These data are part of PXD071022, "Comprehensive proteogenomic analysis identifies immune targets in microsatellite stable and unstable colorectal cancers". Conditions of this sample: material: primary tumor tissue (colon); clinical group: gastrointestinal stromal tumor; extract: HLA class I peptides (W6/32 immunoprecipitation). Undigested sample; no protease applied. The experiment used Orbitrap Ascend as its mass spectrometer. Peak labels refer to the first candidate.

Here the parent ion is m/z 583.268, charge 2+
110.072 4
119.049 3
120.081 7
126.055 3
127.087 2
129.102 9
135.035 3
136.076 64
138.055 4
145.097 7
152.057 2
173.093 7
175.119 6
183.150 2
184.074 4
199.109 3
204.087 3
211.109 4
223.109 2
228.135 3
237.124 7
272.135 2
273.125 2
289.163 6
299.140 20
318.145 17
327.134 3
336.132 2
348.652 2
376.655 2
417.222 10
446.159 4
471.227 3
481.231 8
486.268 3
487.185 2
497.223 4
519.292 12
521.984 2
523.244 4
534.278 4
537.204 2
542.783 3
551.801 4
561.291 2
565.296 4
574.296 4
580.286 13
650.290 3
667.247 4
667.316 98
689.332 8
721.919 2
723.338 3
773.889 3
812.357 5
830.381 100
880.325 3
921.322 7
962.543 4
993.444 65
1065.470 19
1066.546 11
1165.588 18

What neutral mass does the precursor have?
First m/z − 1.00728, then × 2: 1164.521 Da.

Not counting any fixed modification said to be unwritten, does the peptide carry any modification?
No, nothing to report.

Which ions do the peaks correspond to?
y1 +R = 175.12; y2 +N = 289.16; y3 +Q = 417.22; y4 +Y = 580.29; y5 +S = 667.32; y6 +Y = 830.38; y7 +Y = 993.44; y7 2+ = 497.22; b2 +AT = 173.09; y2-NH3 = 272.14; y5-NH3 = 650.29; b3-H2O = 318.15; a2 = 145.10; internal YY-CO = 299.14; internal YY = 327.13; Y immonium = 136.08

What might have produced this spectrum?
ATYYSYQNR, probability 99%

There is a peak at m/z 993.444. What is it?
m/z 993.444 = y7; the last 7 residues (YYSYQNR), charge 1+.